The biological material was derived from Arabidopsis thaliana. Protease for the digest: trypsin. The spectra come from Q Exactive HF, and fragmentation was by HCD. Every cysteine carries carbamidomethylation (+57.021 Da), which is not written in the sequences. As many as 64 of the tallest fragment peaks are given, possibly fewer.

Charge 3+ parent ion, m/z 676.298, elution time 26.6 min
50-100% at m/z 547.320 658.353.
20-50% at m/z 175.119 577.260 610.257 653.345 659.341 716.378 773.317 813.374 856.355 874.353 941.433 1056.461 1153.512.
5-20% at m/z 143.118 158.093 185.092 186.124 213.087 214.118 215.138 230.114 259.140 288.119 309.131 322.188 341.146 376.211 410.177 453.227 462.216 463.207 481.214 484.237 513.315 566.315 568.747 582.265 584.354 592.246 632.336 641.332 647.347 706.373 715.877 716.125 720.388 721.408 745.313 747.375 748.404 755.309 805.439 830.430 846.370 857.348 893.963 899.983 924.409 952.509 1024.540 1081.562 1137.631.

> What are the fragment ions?
y1 +R = 175.119, y2 +F = 322.188, y3 +M = 453.227, y4 +L = 566.315, y5 +S = 653.345, y6 +C = 813.374, y7 +Q = 941.433, y8 +D = 1056.461, y9 +P = 1153.512, y9++ = 577.260, b4 = 309.131, b5 +T = 410.177, b6 +A = 481.214, b7 +E = 610.257, b8 +Y = 773.317, y1-NH3 = 158.093, y7-NH3 = 924.409, y7-H2O++ = 462.216, y9-NH3++ = 568.747, b6-H2O = 463.207, b7-H2O = 592.246, b8-H2O = 755.309, b9-H2O = 856.355, a7 = 582.265, int(PD-CO) = 185.092, int(PD) = 213.087, int(PDQ) = 341.146

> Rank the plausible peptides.
GGGHTAEYTPDQCSLMFR - 0.99